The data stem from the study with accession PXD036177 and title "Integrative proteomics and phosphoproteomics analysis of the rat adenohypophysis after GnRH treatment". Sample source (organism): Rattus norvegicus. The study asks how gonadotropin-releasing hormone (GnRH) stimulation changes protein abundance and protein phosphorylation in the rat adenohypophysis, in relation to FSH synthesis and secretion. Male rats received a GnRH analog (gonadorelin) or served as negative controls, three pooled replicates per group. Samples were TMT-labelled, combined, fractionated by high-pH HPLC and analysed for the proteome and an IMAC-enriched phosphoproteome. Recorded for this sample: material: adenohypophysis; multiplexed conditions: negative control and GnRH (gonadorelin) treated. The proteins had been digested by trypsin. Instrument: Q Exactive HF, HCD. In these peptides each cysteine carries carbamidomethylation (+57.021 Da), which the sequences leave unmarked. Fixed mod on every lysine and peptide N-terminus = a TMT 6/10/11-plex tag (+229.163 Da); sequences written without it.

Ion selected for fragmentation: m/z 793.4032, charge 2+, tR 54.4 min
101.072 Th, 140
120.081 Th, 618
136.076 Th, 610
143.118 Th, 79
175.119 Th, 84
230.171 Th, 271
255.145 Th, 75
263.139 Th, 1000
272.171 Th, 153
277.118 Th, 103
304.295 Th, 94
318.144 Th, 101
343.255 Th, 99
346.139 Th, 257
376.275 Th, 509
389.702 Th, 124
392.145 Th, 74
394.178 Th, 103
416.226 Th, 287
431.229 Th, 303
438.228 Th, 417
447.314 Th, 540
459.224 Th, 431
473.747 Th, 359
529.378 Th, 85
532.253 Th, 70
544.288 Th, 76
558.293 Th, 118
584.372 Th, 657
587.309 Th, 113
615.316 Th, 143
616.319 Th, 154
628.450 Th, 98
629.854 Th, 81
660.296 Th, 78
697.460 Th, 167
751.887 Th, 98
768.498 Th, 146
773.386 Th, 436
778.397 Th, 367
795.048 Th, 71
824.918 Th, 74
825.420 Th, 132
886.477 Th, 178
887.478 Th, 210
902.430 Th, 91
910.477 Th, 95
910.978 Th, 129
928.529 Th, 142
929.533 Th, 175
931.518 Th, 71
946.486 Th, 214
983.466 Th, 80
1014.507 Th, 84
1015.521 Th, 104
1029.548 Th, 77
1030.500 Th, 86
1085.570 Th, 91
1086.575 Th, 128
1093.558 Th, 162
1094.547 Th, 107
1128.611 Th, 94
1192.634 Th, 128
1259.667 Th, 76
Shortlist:
- LSSM[+15.9949]NPAFVMPF (confidence 0.99)
Formula: C70[13C]4H113N14[15N]O19S2
Precursor mass error: +2.2 ppm
Matched intensity: 24%
Source protein: Serine/threonine-protein kinase mTOR (Mtor, P42346)
Position in protein: 718-729
Termini: one end was not made by the enzyme
Order not shown by the fragments: S2-N5, P6-A7, P11-F12
Ions assigned:
imm. F: 120.08
cleaved tag: 230.17
y2: 263.14
b1: 343.26
y3: 394.18
b5: 778.40
b7: 946.49
b8: 1093.56
b9: 1192.63
b10-CH4SO: 1259.67